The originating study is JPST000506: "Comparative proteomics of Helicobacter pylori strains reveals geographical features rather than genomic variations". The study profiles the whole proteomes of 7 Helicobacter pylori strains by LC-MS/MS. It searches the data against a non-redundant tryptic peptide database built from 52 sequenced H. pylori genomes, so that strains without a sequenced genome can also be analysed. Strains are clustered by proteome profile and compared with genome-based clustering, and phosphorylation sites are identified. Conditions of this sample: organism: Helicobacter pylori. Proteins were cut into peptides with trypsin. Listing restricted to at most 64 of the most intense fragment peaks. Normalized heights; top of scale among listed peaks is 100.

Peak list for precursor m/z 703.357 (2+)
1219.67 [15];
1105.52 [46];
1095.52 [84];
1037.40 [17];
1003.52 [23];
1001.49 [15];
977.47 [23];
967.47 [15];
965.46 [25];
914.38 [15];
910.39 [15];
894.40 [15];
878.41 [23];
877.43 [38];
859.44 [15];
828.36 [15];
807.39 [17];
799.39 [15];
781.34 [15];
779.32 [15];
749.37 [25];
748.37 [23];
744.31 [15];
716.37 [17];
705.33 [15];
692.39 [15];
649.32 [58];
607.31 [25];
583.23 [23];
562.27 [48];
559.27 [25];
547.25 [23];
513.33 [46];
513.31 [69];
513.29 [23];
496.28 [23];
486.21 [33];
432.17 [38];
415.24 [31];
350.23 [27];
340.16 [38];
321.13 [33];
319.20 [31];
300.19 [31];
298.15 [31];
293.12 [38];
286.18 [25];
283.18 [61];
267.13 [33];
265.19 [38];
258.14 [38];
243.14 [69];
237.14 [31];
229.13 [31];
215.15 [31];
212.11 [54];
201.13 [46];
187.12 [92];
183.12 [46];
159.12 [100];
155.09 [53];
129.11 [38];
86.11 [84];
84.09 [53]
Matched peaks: nothing assigned
First choice: no confident match
Neutral mass: 1404.699 Da